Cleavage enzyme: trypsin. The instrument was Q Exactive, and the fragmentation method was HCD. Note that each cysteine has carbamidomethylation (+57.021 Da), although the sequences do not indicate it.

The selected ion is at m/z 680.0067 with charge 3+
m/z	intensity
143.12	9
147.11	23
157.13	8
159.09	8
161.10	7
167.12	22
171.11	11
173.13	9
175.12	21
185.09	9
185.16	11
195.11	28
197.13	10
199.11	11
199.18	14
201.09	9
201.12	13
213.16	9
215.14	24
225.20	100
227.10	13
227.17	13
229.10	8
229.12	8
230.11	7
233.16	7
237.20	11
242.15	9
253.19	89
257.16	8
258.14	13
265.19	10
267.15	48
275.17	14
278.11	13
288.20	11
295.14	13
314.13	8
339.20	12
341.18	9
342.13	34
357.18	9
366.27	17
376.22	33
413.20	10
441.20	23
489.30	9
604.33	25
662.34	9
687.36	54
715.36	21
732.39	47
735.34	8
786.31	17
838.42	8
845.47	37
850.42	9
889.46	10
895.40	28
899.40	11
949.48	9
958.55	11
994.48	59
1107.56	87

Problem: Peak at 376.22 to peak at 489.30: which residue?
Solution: The gap amounts to 113.08; the matching residue is leucine or isoleucine (L/I) at residue mass 113.08.

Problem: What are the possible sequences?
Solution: FFPEDVSEELIQDITQK - high, 99%

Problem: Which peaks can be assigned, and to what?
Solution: 267.15 a_2; 732.39 y_6; 845.47 y_7; 342.13 int(PED); 376.22 y_3; 604.33 y_5; 147.11 y_1; 441.20 int(PEDV); 715.36 y_6-NH3; 275.17 y_2; 258.14 y_2-NH3; 295.14 b_2; 958.55 y_8; 489.30 y_4; 357.18 int(IQD); 735.34 b_6; 257.16 y_2-H2O